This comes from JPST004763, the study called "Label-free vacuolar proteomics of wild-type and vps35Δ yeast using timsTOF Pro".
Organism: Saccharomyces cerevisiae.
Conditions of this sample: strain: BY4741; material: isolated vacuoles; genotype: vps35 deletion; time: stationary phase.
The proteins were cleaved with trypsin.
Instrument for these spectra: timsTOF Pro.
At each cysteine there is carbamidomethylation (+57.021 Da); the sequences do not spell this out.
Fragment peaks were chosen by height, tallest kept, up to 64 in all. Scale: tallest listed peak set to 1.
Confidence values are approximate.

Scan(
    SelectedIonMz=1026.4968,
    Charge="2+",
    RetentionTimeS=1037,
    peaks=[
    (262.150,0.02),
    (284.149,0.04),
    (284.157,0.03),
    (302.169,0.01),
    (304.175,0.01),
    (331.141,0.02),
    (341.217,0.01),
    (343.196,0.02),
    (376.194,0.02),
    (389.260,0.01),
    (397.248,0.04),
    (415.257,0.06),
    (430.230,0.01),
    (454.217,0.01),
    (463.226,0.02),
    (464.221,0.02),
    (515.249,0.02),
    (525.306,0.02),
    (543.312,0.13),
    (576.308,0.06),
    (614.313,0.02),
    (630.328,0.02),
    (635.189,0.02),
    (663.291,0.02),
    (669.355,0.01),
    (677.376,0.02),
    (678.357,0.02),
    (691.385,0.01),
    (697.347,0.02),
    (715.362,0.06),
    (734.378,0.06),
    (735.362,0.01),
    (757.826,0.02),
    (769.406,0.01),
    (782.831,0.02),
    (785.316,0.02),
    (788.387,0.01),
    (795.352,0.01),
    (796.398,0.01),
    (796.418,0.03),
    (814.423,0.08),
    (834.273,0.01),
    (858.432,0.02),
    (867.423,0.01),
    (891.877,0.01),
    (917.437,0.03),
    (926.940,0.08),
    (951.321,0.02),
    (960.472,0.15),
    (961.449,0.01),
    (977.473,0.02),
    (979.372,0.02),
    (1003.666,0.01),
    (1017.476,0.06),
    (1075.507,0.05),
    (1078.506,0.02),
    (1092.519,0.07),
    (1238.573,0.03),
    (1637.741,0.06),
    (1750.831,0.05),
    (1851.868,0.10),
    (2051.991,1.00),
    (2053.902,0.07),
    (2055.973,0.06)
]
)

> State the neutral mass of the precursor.
2050.979 Da. Working: subtract the proton mass 1.00728 from the m/z, then multiply by 2.

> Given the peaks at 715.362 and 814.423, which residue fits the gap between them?
With a residue mass of 99.068, valine (V) matches the gap of 99.061.

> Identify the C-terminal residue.
Arginine, R.

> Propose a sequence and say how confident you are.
{"SITLQGDVYDPEGTLSGGSR": "very high"}

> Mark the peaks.
m/z 262.15: y2
m/z 284.16: b3-H2O
m/z 302.17: b3
m/z 343.20: TLQ internal
m/z 376.19: y4
m/z 397.25: b4-H2O
m/z 415.26: b4
m/z 463.23: y5
m/z 525.31: b5-H2O
m/z 543.31: b5
m/z 576.31: y6
m/z 697.35: b7-H2O
m/z 715.36: b7
m/z 734.38: y8
m/z 796.42: b8-H2O
m/z 814.42: b8
m/z 917.44: y18-H2O²⁺
m/z 960.47: y10
m/z 1075.51: y11
m/z 1092.52: b10
m/z 1238.57: y12
m/z 1637.74: y16
m/z 1750.83: y17
m/z 1851.87: y18
m/z 2051.99: parent